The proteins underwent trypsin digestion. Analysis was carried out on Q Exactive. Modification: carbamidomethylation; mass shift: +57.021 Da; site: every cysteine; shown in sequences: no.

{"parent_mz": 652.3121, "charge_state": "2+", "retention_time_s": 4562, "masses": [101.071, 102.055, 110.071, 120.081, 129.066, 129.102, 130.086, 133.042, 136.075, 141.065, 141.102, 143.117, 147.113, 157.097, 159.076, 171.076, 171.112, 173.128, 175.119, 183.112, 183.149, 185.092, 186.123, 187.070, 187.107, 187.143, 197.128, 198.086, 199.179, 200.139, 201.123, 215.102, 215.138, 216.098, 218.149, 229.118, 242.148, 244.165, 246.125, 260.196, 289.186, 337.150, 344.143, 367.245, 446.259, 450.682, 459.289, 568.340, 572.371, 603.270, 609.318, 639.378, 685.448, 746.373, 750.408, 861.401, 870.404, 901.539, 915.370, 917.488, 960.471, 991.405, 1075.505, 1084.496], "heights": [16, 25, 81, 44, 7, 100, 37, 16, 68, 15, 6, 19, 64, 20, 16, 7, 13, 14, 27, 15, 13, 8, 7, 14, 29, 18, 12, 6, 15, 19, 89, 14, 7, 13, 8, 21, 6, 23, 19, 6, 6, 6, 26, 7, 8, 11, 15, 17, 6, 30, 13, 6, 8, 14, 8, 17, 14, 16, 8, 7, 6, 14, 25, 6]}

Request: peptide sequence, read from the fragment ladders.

The precursor at m/z 652.3121 with charge 2+ has a neutral mass of 1302.610 Da.

y ions read from the C-terminal end; the starting point is water plus a proton (19.018):
y1 147.113: +128.095 = K
y 446.259: +299.146 = tentatively L/I + W, order unknown
y 609.318: +163.059 = Y
y 746.373: +137.055 = H
y 861.401: +115.028 = D
y 960.471: +99.070 = V
y 1075.505: +115.034 = D
What remains between the final y ion and the whole peptide (MH+)? 228.11 = tentatively D + L/I, or E + V, or M + P, order unknown

Series: b; read from: N-terminus; start: a proton (1.007):
b2 229.118: +228.111 = tentatively D + L/I, or E + V, or M + P, order unknown
b3 344.143: +115.025 = D
b 915.370: +571.227 = a gap (residues unknown)
Delta mass, final b ion to full peptide (MH+ minus water): 370.24 = a gap (residues unknown)

Joining the ladders at b 915.370 and y 446.259: 57.00 = G
Joining the ladders at b 915.370 and y 147.113: 242.14 = tentatively E + L/I, or K + N, order unknown

Reading, N- to C-terminus: [gap 228.111]DVDHYG[gap 242.14]K (unresolved stretches are given as masses).

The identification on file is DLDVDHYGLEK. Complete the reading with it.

DL weighs 228.111, for the gap of 228.111.
LE weighs 242.127, for the gap of 242.14.
Its calculated mass is 1302.609 Da, and the precursor gives 1302.610.

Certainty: almost certain
Matched peaks: 102.06 = immonium E | 110.07 = immonium H | 129.10 = y1-H2O | 130.09 = y1-NH3 | 136.08 = immonium Y | 147.11 = y1 | 201.12 = a2 | 229.12 = b2 | 344.14 = b3 | 446.26 = y4 | 609.32 = y5 | 746.37 = y6 | 861.40 = y7 | 915.37 = b8 | 960.47 = y8 | 1075.51 = y9